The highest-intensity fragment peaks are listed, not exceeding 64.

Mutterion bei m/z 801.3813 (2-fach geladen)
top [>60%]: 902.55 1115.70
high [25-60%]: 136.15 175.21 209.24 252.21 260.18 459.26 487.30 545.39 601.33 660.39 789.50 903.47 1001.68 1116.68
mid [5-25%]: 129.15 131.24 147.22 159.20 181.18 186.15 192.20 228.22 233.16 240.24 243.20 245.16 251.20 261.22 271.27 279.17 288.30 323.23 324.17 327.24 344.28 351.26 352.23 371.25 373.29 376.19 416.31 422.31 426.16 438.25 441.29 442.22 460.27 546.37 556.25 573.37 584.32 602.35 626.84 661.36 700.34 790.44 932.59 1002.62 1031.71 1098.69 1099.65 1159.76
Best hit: YDAHNVLEDEQLR - confident, 99%
Elemental formula: C68H104N20O25
Calculated monoisotopic mass: 1600.7481 Da
Share of listed intensity explained: 56%
Backbone bonds with an ion: 10 of 12
Species: Apis mellifera
Precursor neutral mass: 1600.748 Da
Order not fixed by the main ion series: Y1-D2, A3-H4
Annotated peaks: 175.21 = y1, 288.30 = y2, 416.31 = y3, 545.39 = y4, 660.39 = y5, 789.50 = y6, 902.55 = y7, 1001.68 = y8, 1115.70 = y9, 279.17 = b2, 487.30 = b4, 601.33 = b5, 700.34 = b6, 271.27 = y2-NH3, 584.32 = b5-NH3, 251.20 = a2, 459.26 = a4, 573.37 = a5, 546.37 = y4 iso1, 661.36 = y5 iso1, 790.44 = y6 iso1, 903.47 = y7 iso1, 1002.62 = y8 iso1, 1116.68 = y9 iso1

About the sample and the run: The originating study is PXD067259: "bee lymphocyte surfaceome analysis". Biological source: Apis mellifera. Hemolymph hemocytes pelleted, washed with EDTA-DPBS or EDTA-ABC, cell-surface shaving with trypsin 1 h at 37°C, supernatant further digested 16 h, Omix tip cleanup; nano LC (uPAC column) on Orbitrap Exploris 240, 60 min DDA shotgun. The digesting enzyme was trypsin. Fragmentation by HCD; spectra measured on Orbitrap Exploris 240. The fragment scans are low resolution (about ±0.5 m/z).